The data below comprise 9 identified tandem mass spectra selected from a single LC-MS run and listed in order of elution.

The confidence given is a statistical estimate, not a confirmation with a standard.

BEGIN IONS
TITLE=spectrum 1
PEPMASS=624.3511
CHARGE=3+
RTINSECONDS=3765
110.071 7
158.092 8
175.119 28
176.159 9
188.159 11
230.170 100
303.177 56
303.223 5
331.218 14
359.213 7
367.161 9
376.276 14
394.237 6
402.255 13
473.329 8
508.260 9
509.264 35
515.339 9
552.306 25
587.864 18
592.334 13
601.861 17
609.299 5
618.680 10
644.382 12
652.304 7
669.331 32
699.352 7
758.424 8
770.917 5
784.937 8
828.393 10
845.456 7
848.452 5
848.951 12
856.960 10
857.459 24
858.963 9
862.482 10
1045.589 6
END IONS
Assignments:
- 175.119: y1 +R
- 303.177: y3 +AG
- 669.331: y7
- 770.917: y13 2+
- 331.218: b1 +(tmt)-T
- 402.255: b2 +A
- 515.339: b3 +L
- 644.382: b4 +E
- 758.424: b5 +N
- 845.456: b6 +S
- 601.861: b7 2+ +K(tmt)
- 784.937: b11 2+
- 158.092: y1-NH3
- 652.304: y7-NH3
- 303.223: a1
- 618.680: prec-NH3 3+
- 367.161: int. PGPD
- 230.170: whole tag
Assignment: (tmt)-TALENSK(tmt)PGPDAGR (prob. 99%)
Mods: a TMT 6/10/11-plex tag on the N-terminus and a TMT 6/10/11-plex tag on K7 | Error: +0.0 ppm | Intensity explained: 57% | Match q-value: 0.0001

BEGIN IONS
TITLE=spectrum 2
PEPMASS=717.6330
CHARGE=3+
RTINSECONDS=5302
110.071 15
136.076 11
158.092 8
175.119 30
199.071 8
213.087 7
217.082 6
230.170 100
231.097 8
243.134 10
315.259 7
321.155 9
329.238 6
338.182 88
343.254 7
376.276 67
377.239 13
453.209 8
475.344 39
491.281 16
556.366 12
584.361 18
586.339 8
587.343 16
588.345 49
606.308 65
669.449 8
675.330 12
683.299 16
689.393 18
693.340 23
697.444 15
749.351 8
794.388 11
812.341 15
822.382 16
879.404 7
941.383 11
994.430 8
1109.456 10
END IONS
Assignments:
- 175.119: y1 +R
- 338.182: y2 +Y
- 453.209: y3 +D
- 683.299: y5 +TE
- 812.341: y6 +E
- 941.383: y7 +E
- 377.239: b1 +(tmt)-F
- 491.281: b2 +N
- 606.308: b3 +D
- 693.340: b4 +S
- 822.382: b5 +E
- 879.404: b6 +G
- 994.430: b7 +D
- 1109.456: b8 +D
- 158.092: y1-NH3
- 321.155: y2-NH3
- 675.330: b4-H2O
- 794.388: a5
- 199.071: int. SE-H2O
- 213.087: int. TE-H2O
- 217.082: int. SE
- 231.097: int. TE
- 136.076: imm(Y)
- 230.170: whole tag
Assignment: (tmt)-FNDSEGDDTEETEDYR (prob. 99%)
Mods: a TMT 6/10/11-plex tag on the N-terminus | Error: +0.4 ppm | Intensity explained: 62% | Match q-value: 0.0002

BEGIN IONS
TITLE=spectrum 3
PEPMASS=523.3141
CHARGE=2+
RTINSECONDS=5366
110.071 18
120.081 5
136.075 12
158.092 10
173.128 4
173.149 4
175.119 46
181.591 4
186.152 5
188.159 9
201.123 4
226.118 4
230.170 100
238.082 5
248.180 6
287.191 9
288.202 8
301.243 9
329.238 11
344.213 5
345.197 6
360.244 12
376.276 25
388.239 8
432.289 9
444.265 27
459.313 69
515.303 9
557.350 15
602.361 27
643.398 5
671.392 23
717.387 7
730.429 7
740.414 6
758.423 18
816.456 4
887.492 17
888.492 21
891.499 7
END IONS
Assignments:
- 175.119: y1 +R
- 288.202: y2 +I
- 602.361: y5 +LNS
- 717.387: y6 +D
- 329.238: b1 +(tmt)-V
- 444.265: b2 +D
- 557.350: b3 +L
- 671.392: b4 +N
- 758.423: b5 +S
- 158.092: y1-NH3
- 740.414: b5-H2O
- 301.243: a1
- 643.398: a4
- 730.429: a5
- 230.170: whole tag
Assignment: (tmt)-VDLNSIR (prob. 99%)
Mods: a TMT 6/10/11-plex tag on the N-terminus | Error: +0.6 ppm | Intensity explained: 53% | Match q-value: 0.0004

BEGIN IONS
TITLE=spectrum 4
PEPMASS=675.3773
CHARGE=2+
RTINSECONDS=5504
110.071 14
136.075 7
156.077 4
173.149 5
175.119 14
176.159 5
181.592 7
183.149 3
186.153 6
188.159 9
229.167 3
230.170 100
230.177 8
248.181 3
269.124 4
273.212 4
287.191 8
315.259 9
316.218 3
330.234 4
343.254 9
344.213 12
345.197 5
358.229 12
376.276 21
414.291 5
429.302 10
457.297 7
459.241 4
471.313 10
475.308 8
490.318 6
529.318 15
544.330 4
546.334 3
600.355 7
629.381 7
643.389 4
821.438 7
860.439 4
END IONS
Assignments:
- 376.276: y1 +K(tmt)
- 490.318: y2 +N
- 821.438: y5 +AME
- 343.254: b1 +(tmt)-I
- 414.291: b2 +A
- 529.318: b3 +D
- 600.355: b4 +A
- 860.439: b6 +ME
- 315.259: a1
- 230.170: whole tag
Assignment: (tmt)-IADAMENK(tmt) (prob. 99%)
Mods: a TMT 6/10/11-plex tag on the N-terminus and a TMT 6/10/11-plex tag on K8 | Error: -1.9 ppm | Intensity explained: 48% | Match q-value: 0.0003

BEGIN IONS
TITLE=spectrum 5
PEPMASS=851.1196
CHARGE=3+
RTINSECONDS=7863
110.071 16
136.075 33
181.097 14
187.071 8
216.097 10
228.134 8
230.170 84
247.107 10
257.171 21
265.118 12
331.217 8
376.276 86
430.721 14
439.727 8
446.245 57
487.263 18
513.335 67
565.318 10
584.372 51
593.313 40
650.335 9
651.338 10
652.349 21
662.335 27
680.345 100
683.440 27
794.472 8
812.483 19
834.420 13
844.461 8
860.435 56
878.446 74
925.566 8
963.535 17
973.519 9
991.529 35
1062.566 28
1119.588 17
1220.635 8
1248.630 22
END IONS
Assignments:
- 376.276: y1 +K(tmt)
- 513.335: y2 +H
- 257.171: y2 2+
- 584.372: y3 +A
- 683.440: y4 +V
- 812.483: y5 +E
- 925.566: y6 +L
- 331.217: b1 +(tmt)-T
- 446.245: b2 +D
- 593.313: b3 +F
- 680.345: b4 +S
- 878.446: b6 +PT
- 991.529: b7 +L
- 1062.566: b8 +A
- 1119.588: b9 +G
- 1248.630: b10 +E
- 794.472: y5-H2O
- 662.335: b4-H2O
- 860.435: b6-H2O
- 973.519: b7-H2O
- 565.318: a3
- 652.349: a4
- 963.535: a7
- 1220.635: a10
- 187.071: int. GE
- 216.097: int. TN
- 228.134: int. NL
- 247.107: int. YT-H2O
- 265.118: int. YT
- 110.071: imm(H)
- 136.075: imm(Y)
- 230.170: whole tag
Assignment: (tmt)-TDFSPTLAGEYTNLEVAHK(tmt) (prob. 99%)
Mods: a TMT 6/10/11-plex tag on the N-terminus and a TMT 6/10/11-plex tag on K19 | Error: -0.1 ppm | Intensity explained: 91% | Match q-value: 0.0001

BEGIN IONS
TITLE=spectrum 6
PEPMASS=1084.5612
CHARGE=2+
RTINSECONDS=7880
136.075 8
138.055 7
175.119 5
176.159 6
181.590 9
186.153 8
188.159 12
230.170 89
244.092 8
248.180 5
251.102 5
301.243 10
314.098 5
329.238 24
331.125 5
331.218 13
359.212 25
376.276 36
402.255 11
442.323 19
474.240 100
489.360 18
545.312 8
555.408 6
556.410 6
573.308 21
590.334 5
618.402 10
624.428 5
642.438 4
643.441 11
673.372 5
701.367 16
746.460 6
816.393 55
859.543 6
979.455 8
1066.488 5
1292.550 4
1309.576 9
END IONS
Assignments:
- 376.276: y1 +K(tmt)
- 489.360: y2 +I
- 618.402: y3 +E
- 746.460: y4 +Q
- 859.543: y5 +L
- 359.212: b1 +(tmt)-E
- 474.240: b2 +D
- 573.308: b3 +V
- 701.367: b4 +Q
- 816.393: b5 +D
- 979.455: b6 +Y
- 1066.488: b7 +S
- 1309.576: b9 +QD
- 1292.550: b9-NH3
- 331.218: a1
- 545.312: a3
- 673.372: a4
- 244.092: int. QD
- 251.102: int. YS
- 331.125: int. SQD
- 136.075: imm(Y)
- 230.170: whole tag
Assignment: (tmt)-EDVQDYSQDLQEIK(tmt) (prob. 99%)
Mods: a TMT 6/10/11-plex tag on the N-terminus and a TMT 6/10/11-plex tag on K14 | Error: +1.3 ppm | Intensity explained: 74% | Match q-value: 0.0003

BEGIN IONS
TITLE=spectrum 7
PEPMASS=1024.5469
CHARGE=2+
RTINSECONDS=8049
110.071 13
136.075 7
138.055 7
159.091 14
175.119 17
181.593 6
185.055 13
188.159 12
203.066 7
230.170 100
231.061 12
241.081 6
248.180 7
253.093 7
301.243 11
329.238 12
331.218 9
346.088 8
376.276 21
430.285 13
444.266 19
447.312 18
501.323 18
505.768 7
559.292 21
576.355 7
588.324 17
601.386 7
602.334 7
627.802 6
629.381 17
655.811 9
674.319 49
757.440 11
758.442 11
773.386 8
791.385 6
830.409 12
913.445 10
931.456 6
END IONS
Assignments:
- 376.276: y1 +K(tmt)
- 447.312: y2 +A
- 576.355: y3 +E
- 329.238: b1 +(tmt)-V
- 444.266: b2 +D
- 559.292: b3 +D
- 674.319: b4 +D
- 773.386: b5 +V
- 830.409: b6 +G
- 931.456: b7 +T
- 430.285: y2-NH3
- 913.445: b7-H2O
- 301.243: a1
- 346.088: int. DDD
- 230.170: whole tag
Assignment: (tmt)-VDDDVGTIEGLEEAK(tmt) (prob. 99%)
Mods: a TMT 6/10/11-plex tag on the N-terminus and a TMT 6/10/11-plex tag on K15 | Error: +3.2 ppm | Intensity explained: 55% | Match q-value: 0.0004

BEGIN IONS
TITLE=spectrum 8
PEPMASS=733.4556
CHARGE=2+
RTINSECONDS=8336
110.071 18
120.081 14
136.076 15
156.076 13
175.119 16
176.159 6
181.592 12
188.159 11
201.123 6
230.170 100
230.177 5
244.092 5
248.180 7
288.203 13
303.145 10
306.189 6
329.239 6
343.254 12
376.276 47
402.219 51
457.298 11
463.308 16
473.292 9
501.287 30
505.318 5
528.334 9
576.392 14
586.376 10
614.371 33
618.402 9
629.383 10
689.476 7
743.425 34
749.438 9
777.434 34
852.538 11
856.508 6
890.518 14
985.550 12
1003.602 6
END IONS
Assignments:
- 376.276: y1 +K(tmt)
- 463.308: y2 +S
- 576.392: y3 +L
- 689.476: y4 +I
- 852.538: y5 +Y
- 402.219: b2 +(tmt)-GD
- 501.287: b3 +V
- 614.371: b4 +I
- 777.434: b5 +Y
- 890.518: b6 +I
- 1003.602: b7 +L
- 473.292: a3
- 586.376: a4
- 749.438: a5
- 201.123: int. LS
- 136.076: imm(Y)
- 230.170: whole tag
Assignment: (tmt)-GDVIYILSK(tmt) (prob. 99%)
Mods: a TMT 6/10/11-plex tag on the N-terminus and a TMT 6/10/11-plex tag on K9 | Error: +0.6 ppm | Intensity explained: 62% | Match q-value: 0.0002

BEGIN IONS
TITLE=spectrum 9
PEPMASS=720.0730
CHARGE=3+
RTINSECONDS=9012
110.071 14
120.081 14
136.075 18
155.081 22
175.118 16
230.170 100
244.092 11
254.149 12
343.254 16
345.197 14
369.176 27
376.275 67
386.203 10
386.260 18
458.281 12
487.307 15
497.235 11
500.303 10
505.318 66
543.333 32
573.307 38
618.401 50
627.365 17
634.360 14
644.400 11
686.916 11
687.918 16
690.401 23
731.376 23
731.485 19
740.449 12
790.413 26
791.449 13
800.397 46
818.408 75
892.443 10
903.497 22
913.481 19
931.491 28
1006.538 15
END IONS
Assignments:
- 376.275: y1 +K(tmt)
- 505.318: y2 +E
- 618.401: y3 +I
- 731.485: y4 +L
- 345.197: b1 +(tmt)-D
- 458.281: b2 +I
- 573.307: b3 +D
- 731.376: b5 +TG
- 818.408: b6 +S
- 931.491: b7 +I
- 487.307: y2-H2O
- 800.397: b6-H2O
- 913.481: b7-H2O
- 790.413: a6
- 903.497: a7
- 155.081: int. PG
- 244.092: int. DQ
- 254.149: int. PGV
- 369.176: int. PGVD
- 497.235: int. PGVDQ
- 230.170: whole tag
Assignment: (tmt)-DIDTGSIPGVDQLIEK(tmt) (prob. 99%)
Mods: a TMT 6/10/11-plex tag on the N-terminus and a TMT 6/10/11-plex tag on K16 | Error: +1.7 ppm | Intensity explained: 71% | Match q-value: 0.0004
Another precursor seems to contribute: (tmt)-IAEFTTNLM(ox)EEEEK(tmt) (3+, m/z 720.04): b3 543.333, y3 634.360, b4 690.401, b5 791.449, y5 892.443, b7 1006.538

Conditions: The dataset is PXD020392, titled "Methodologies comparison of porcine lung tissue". Material from Sus scrofa domesticus was analysed. Conditions of this sample: material: lung tissue; tmt mix: control and hydrogen sulfide inhalation lung samples; fraction: fraction 4. The digestion used trypsin. Instrument: Orbitrap Fusion Lumos, HCD.